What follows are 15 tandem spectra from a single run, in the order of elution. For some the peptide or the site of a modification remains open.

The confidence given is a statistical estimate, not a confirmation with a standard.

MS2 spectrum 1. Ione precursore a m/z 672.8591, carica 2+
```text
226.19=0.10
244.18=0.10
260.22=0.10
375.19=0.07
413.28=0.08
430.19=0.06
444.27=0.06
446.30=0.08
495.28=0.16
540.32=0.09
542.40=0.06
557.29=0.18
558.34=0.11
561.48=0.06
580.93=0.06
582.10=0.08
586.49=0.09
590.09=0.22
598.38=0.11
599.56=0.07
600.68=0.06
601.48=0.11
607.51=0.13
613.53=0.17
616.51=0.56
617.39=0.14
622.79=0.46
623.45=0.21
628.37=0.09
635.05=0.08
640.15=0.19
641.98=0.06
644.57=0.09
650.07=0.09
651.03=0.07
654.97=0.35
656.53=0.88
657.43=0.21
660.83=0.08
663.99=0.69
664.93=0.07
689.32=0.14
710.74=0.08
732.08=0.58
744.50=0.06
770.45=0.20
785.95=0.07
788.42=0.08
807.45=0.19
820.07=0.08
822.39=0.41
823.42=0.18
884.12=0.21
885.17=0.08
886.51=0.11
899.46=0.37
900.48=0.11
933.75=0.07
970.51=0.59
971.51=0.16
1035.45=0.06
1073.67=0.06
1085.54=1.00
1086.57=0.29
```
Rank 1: RN[Deamidated]ATLVNEADKL (confident)
Formula: C56H97N17O21
Theoretical neutral mass: 1343.7045 Da
Cleavages seen: 9 of 11
Order not fixed by the main ion series: R1-N2, A3-T4
Ions assigned:
a2	244.18
y2	260.22
y3	375.19
b4	444.27
y4	446.30
b5-NH3	540.32
b5	557.29
b11 2+	607.51
a6	628.37
b6	656.53
b6 isotope	657.43
precursor-H2O 2+	663.99
y6	689.32
b7	770.45
y7	788.42
b8	899.46
b8 isotope	900.48
b9	970.51
b9 isotope	971.51
y10	1073.67
b10	1085.54
b10 isotope	1086.57

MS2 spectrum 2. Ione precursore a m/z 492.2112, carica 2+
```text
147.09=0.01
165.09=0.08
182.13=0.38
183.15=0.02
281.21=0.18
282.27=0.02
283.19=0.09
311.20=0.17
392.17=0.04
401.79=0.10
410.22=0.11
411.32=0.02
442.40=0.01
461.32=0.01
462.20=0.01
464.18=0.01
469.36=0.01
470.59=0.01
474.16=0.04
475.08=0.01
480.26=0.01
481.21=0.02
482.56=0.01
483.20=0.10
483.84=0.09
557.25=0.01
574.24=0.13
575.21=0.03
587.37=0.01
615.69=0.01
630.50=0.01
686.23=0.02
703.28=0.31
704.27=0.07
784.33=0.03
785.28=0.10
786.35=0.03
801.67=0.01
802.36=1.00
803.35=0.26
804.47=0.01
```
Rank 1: LDC[Carbamidomethyl]NAEVY (confident)
Formula: C41H62N10O16S
Theoretical neutral mass: 982.4066 Da
Cleavages seen: 3 of 7
Order not fixed by the main ion series: L1-A5
Ions assigned:
y1-NH3	165.09
y1	182.13
y2	281.21
y3-H2O	392.17
y3	410.22
y3 isotope	411.32
precursor-H2O 2+	483.20
b5	574.24
b5 isotope	575.21
b6-NH3	686.23
b6	703.28
b6 isotope	704.27
b7-H2O	784.33
b7-NH3	785.28
b7-NH3 isotope	786.35
b7	802.36
b7 isotope	803.35

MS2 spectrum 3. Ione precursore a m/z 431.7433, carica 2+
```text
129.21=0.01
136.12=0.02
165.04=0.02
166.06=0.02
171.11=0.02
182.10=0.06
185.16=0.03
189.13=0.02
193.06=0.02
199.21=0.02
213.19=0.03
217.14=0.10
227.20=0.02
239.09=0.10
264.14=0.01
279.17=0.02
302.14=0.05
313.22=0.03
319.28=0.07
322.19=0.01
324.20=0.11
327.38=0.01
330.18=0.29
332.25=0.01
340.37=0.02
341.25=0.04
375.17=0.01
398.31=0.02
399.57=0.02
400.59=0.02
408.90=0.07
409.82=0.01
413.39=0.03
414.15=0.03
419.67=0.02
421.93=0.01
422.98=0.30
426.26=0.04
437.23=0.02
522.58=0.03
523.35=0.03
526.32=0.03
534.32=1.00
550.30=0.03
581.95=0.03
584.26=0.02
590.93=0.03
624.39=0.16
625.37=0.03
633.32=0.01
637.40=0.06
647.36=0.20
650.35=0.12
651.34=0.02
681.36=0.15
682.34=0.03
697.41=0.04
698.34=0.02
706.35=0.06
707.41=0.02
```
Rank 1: GVRLPTGY (confident)
Formula: C39H63N11O11
Theoretical neutral mass: 861.4709 Da
Cleavages seen: 6 of 7
Order not fixed by the main ion series: G1-V2
Ions assigned:
Y immonium	136.12
y1	182.10
y2	239.09
b3	313.22
precursor-H2O 2+	422.98
b4	426.26
b5	523.35
y5	550.30
b6	624.39
b6 isotope	625.37
b7	681.36
b7 isotope	682.34
y6	706.35
y6 isotope	707.41

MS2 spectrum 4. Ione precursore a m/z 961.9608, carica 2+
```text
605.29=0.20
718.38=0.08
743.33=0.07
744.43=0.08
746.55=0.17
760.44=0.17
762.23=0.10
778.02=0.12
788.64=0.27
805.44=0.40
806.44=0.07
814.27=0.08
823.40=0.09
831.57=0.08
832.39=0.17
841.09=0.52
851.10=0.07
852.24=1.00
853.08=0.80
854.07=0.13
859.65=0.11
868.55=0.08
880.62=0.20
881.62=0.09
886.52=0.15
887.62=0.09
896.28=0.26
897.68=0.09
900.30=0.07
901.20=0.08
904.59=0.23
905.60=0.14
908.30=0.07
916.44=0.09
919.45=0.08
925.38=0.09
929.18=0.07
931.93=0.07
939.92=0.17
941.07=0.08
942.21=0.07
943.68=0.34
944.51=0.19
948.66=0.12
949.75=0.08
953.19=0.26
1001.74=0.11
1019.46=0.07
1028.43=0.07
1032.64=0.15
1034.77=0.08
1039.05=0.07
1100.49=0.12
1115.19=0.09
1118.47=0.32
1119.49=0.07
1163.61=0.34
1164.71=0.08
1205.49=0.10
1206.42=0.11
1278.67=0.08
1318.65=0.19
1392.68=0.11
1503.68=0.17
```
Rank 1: LEC[Carbamidomethyl]GANDMKVSLGKC[Carbamidomethyl]QL (confident)
Formula: C78H135N23O27S3
Theoretical neutral mass: 1921.9060 Da
Cleavages seen: 10 of 16
Order not fixed by the main ion series: L1-E2, C3-A5, G13-K14, C15-L17
Ions assigned:
y5	605.29
y6	718.38
b7-NH3	743.33
b7	760.44
y7	805.44
y7 isotope	806.44
y15 2+	841.09
y8-H2O	886.52
y8-H2O isotope	887.62
y8	904.59
precursor-H2O 2+	953.19
b9	1019.46
y9	1032.64
b10-H2O	1100.49
b10	1118.47
b10 isotope	1119.49
y10	1163.61
y10 isotope	1164.71
b11	1205.49
y11	1278.67
b12	1318.65
y12	1392.68
b14	1503.68

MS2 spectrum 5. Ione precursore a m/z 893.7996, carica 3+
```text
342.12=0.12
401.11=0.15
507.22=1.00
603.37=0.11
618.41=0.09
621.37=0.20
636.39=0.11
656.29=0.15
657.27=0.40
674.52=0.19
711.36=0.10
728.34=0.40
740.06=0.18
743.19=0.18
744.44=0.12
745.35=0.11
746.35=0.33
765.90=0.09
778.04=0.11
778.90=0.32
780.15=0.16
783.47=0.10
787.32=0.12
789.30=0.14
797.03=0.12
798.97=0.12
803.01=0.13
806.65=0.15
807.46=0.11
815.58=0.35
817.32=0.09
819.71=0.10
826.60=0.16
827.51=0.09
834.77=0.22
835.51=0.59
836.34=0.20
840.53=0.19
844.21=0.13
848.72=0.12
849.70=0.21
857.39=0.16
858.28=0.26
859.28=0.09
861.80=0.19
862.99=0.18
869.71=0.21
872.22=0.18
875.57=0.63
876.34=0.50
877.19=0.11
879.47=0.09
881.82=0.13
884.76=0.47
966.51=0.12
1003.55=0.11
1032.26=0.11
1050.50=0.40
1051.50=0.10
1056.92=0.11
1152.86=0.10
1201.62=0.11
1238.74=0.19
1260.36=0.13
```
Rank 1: VTVSSASTKGPSVFPLAPSSKSTSGGTAA (probable)
Formula: C115H191N31O42
Theoretical neutral mass: 2678.3763 Da
Cleavages seen: 7 of 28
Order not fixed by the main ion series: V1-G10, P11-S12, F14-L16, P18-S24, G25-T27
Ions assigned:
y16 2+ or b23 3+	740.06
b16 2+	780.15
y17 2+	789.30
b17 2+	815.58
y19 2+	881.82
y12	1050.50
y12 isotope	1051.50
b24 2+	1152.86
b13	1201.62
b27 2+	1260.36

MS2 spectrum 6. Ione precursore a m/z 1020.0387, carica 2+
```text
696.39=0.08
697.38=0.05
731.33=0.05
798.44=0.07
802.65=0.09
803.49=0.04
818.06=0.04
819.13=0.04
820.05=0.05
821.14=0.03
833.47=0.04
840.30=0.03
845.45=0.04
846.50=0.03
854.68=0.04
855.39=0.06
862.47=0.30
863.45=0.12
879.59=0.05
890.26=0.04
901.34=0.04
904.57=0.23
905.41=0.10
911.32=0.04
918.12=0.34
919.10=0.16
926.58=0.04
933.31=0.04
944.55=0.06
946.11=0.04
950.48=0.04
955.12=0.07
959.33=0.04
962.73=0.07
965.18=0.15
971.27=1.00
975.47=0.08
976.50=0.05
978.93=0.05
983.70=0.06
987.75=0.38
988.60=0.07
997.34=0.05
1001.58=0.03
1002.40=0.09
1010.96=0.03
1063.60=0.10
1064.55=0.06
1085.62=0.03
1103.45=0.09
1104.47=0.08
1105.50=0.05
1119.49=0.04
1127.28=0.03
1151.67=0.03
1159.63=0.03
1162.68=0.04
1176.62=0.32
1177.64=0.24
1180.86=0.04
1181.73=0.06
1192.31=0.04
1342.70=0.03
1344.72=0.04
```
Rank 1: VTQLQHNEIIPSEAM[Oxidation]AKL via the M+1 peak (confident)
Formula: C88H148N24O29S
Theoretical neutral mass: 2037.0565 Da
Cleavages seen: 3 of 17
Order not fixed by the main ion series: V1-E8, P11-L18
Ions assigned:
y8	862.47
y8 isotope	863.45
b8	950.48
y9	975.47
y9 isotope	976.50
b9	1063.60
b9 isotope	1064.55
b10-NH3	1159.63
b10	1176.62
b10 isotope	1177.64
b12-H2O	1342.70

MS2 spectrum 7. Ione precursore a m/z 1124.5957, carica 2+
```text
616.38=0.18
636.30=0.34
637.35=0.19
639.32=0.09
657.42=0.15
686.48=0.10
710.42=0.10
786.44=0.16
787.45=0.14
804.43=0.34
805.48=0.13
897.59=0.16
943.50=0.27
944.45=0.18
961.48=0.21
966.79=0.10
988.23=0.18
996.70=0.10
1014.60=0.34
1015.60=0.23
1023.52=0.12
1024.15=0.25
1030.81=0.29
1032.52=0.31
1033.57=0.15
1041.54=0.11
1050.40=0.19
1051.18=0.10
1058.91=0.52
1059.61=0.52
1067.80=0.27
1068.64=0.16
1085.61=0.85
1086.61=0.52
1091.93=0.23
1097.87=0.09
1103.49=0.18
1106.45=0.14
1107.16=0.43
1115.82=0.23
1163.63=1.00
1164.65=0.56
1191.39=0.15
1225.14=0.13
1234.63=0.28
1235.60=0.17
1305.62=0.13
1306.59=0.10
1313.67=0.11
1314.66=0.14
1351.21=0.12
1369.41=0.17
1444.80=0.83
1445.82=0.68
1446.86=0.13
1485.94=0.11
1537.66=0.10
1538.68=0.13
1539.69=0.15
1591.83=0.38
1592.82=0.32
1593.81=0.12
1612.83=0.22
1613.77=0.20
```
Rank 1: STKGPSVFPLAPSSKSTSGGTAAL (probable)
Formula: C98H162N26O34
Theoretical neutral mass: 2247.1747 Da
Cleavages seen: 6 of 23
Order not fixed by the main ion series: S1-T2, G4-V7, P9-L10, P12-L24
Ions assigned:
b7-H2O	639.32
b7	657.42
b8-H2O	786.44
b8	804.43
b8 isotope	805.48
y11-H2O	961.48
y21 2+	966.79
b10	1014.60
b10 isotope	1015.60
y22 2+	1030.81
b11	1085.61
b11 isotope	1086.61
precursor-H2O 2+	1115.82
y13	1163.63
y13 isotope	1164.65
y14	1234.63
y14 isotope	1235.60
y16	1444.80
y16 isotope	1445.82
y17	1591.83
y17 isotope	1592.82

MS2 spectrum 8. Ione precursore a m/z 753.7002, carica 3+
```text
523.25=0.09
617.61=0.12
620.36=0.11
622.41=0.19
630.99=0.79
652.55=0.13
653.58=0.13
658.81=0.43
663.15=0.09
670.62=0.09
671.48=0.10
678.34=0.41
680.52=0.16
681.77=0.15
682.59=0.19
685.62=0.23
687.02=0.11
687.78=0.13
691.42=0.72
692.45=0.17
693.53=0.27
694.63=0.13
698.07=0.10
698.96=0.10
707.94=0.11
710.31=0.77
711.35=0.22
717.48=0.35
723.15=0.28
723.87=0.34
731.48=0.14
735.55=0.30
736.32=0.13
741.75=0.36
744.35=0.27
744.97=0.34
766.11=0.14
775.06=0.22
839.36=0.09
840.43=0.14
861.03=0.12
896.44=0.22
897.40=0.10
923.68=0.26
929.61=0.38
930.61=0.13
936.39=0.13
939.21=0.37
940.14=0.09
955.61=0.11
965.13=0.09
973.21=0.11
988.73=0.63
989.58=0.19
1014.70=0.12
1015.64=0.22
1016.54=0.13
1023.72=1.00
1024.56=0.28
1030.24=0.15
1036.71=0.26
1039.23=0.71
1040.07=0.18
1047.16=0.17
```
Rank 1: not identified

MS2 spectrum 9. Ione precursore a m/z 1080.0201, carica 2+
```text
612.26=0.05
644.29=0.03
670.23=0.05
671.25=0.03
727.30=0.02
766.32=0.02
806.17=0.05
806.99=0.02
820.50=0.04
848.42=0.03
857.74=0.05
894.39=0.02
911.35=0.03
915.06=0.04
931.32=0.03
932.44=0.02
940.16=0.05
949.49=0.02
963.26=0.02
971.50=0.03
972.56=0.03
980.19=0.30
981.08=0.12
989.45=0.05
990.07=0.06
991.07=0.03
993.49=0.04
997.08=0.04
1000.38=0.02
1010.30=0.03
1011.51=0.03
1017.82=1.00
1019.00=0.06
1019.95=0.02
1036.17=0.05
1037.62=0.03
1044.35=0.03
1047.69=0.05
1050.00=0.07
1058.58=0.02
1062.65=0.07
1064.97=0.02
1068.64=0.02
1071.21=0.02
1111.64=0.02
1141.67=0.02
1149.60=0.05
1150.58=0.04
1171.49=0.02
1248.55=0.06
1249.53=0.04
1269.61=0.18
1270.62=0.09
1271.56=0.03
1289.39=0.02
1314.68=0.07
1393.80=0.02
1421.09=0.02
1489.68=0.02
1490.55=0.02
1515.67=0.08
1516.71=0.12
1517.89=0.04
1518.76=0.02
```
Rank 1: SEDNPTPGIVINRPN[Deamidated]GTDVY (probable)
Formula: C92H143N25O35
Theoretical neutral mass: 2158.0178 Da
Cleavages seen: 5 of 19
Order not fixed by the main ion series: S1-T6, P7-I9, I11-R13, N15-Y20
Ions assigned:
b6	644.29
y7	766.32
b9-NH3	894.39
b9	911.35
b10-NH3	993.49
b10	1010.30
y10	1149.60
y10 isotope	1150.58
y11	1248.55
y11 isotope	1249.53
b13	1393.80
b14	1490.55
y14	1515.67

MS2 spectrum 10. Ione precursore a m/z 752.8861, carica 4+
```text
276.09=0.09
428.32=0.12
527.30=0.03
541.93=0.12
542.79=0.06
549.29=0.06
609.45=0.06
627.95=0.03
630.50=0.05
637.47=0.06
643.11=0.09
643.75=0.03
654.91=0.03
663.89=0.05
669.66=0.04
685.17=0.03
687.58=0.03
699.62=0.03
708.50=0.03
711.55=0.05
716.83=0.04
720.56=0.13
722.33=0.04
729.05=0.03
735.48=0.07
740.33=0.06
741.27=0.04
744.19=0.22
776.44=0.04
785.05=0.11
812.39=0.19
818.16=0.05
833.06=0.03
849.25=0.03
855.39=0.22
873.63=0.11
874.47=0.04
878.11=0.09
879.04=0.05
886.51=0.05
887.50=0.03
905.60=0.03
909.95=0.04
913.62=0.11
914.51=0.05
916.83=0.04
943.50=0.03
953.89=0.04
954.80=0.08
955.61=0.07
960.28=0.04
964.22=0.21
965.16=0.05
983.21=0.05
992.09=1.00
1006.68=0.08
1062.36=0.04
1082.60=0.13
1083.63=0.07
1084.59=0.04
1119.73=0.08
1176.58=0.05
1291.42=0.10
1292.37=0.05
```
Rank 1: NQELRADGTVNQIEGEATPVN[Deamidated]LTEPAKL (probable)
Formula: C127H210N36O48
Theoretical neutral mass: 3007.5098 Da
Cleavages seen: 8 of 27
Order not fixed by the main ion series: N1-I13, G15-E16, P19-V20, L22-E24, P25-L28
Ions assigned:
y4	428.32
y10 2+	541.93
b13 2+	720.56
b14 2+	785.05
b16 2+	878.11
y8	886.51
y8 isotope	887.50
b17 2+	913.62
b18 2+	964.22
y10	1082.60
y10 isotope	1083.63
b21 2+	1119.73
b24 2+	1291.42

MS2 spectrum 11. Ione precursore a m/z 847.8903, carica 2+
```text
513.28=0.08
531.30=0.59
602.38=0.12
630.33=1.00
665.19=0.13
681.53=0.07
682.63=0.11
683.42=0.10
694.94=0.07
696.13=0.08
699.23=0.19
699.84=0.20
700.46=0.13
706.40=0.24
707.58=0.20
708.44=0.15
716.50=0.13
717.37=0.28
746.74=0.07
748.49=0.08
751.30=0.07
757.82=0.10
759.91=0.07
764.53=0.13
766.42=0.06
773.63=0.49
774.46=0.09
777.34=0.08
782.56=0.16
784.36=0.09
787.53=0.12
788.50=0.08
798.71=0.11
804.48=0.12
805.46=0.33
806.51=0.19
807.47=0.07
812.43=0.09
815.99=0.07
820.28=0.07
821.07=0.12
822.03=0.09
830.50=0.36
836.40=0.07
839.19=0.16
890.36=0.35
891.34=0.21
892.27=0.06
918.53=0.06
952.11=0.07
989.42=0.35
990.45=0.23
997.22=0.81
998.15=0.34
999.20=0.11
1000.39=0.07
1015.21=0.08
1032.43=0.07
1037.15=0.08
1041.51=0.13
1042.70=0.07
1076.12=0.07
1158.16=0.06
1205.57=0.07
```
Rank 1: C[Carbamidomethyl]AEGC[Carbamidomethyl]QAIVDTGTSLL (likely)
Ions assigned:
y7	706.40
b7	777.34
y8	805.46
y8 isotope	806.51
precursor-H2O 2+	839.19
b8	890.36
b8 isotope	891.34
y9	918.53
b9 or y10	989.42
b11	1205.57

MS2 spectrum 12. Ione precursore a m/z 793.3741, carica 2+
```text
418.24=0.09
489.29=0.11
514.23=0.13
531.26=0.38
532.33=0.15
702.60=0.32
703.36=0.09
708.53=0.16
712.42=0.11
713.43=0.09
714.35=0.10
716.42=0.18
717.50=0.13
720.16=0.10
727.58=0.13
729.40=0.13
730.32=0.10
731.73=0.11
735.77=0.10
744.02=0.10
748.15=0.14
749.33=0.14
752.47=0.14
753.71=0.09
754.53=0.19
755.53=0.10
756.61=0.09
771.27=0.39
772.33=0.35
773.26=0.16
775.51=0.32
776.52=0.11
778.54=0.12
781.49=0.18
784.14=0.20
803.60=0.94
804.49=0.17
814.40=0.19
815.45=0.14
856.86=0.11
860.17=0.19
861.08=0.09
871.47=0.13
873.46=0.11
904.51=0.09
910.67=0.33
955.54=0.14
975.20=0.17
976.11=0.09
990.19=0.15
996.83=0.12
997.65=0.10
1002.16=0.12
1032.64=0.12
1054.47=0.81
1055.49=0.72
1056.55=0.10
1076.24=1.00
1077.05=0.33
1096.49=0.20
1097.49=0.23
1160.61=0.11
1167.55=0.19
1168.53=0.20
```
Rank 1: SMAQLPSVGQEQFY via the M+1 peak (likely)
Ions assigned:
b4	418.24
b5-NH3	514.23
b5	531.26
b5 isotope	532.33
y5	714.35
y6	771.27
precursor-H2O 2+	784.14
b8	814.40
b9	871.47
y9	1054.47
y10	1167.55

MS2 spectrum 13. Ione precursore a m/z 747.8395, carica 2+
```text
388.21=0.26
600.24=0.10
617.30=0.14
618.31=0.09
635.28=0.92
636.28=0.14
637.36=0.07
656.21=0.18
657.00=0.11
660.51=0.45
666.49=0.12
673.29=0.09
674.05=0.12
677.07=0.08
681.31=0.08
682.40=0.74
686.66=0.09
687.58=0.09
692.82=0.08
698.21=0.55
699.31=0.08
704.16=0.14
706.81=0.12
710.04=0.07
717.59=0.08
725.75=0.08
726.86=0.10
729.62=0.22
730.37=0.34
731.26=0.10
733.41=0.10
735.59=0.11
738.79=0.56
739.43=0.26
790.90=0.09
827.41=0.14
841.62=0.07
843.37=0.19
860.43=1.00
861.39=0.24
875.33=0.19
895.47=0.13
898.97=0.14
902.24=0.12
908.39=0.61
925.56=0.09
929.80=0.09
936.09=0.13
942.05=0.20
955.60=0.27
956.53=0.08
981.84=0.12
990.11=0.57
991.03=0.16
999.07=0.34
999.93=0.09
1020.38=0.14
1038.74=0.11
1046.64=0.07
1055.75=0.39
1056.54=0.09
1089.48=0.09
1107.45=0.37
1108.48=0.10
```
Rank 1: NC[Carbamidomethyl]LPDFIC[Carbamidomethyl]QNTL (probable)
Formula: C63H99N17O21S2
Theoretical neutral mass: 1493.6643 Da
Cleavages seen: 4 of 11
Order not fixed by the main ion series: N1-L3, P4-D5, F6-I7, Q9-L12
Ions assigned:
b3	388.21
b5	600.24
y5-H2O	617.30
y5	635.28
y5 isotope	636.28
precursor-H2O 2+	738.79
b7-NH3	843.37
b7	860.43
b7 isotope	861.39
y7	895.47
b8	1020.38
y9-H2O	1089.48
y9	1107.45
y9 isotope	1108.48

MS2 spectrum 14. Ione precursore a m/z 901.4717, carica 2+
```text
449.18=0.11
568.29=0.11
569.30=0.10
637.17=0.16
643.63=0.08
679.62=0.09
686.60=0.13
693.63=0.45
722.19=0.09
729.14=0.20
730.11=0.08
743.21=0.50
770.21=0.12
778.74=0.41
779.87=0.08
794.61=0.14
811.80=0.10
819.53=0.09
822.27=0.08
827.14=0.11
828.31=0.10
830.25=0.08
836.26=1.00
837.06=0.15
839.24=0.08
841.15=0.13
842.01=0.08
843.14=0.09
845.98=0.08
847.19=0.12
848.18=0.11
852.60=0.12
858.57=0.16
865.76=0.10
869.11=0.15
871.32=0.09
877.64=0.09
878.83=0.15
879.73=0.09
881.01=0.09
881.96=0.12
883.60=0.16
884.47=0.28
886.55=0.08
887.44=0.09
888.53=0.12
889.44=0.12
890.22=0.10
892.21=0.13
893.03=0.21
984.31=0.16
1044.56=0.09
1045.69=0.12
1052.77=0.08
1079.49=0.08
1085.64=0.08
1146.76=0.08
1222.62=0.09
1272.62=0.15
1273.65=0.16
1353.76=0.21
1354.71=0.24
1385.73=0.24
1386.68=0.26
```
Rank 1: YGEVPEN[Deamidated]RVDIIVANL (possible) / YGEVPENRVDIIVAN[Deamidated]L (possible)
The site of the modification is ambiguous.
Ions assigned under the best match:
b4	449.18
b12 2+	693.63
b13 2+	743.21
b14 2+	778.74
b15 2+	836.26
b9	1045.69
b11	1273.65
y12	1353.76
b12	1386.68

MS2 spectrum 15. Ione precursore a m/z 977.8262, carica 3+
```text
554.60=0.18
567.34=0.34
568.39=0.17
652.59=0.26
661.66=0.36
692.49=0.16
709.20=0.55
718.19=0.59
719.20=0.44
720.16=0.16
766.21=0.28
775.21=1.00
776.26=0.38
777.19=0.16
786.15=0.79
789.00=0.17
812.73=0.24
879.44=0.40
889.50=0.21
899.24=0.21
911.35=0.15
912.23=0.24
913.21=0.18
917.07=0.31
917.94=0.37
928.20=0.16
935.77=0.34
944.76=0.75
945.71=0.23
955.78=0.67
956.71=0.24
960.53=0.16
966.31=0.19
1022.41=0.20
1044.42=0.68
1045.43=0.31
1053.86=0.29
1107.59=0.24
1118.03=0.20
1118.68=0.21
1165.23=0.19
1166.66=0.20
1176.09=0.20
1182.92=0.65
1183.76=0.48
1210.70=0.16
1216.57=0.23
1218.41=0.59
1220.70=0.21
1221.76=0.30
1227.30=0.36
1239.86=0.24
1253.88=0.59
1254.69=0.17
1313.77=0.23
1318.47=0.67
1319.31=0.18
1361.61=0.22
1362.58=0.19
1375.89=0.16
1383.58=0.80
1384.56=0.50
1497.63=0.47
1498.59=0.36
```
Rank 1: no confident match

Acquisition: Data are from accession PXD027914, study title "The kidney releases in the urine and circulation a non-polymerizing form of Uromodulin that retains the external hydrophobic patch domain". Biological source: Homo sapiens. Conditions of this sample: method: Orbitrap Fusion Lumos, chymotrypsin digest, CID. Proteins were subjected to digestion with chymotrypsin. Fragmentation by CID. Low-resolution MS/MS; allow 0.5 m/z on fragment masses.